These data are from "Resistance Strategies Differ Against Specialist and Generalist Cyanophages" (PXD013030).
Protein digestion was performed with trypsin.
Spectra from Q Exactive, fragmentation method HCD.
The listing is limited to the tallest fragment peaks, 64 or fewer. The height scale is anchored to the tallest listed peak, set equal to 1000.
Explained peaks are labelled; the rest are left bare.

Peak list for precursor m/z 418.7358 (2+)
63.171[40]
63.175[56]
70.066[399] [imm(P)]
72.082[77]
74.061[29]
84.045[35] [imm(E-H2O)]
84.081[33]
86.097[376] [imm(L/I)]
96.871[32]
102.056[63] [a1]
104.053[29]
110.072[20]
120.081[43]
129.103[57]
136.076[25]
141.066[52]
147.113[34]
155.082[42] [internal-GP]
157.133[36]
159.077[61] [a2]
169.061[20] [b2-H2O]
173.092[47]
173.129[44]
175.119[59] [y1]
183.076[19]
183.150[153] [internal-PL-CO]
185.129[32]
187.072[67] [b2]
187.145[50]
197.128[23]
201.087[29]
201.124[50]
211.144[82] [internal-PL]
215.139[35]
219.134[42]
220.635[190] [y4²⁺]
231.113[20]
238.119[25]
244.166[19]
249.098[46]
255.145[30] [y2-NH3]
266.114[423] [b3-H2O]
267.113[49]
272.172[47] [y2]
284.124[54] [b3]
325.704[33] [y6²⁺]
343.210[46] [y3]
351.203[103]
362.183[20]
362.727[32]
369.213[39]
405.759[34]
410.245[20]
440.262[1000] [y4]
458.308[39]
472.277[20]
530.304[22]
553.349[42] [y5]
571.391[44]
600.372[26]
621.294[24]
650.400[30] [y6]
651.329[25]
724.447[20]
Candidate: EGPLPAPR, 99%
Modifications: none | Theoretical neutral mass: 835.4552 Da | Error: +2.2 ppm | Intensity explained: 68% | Cleavages seen: 6 of 7 | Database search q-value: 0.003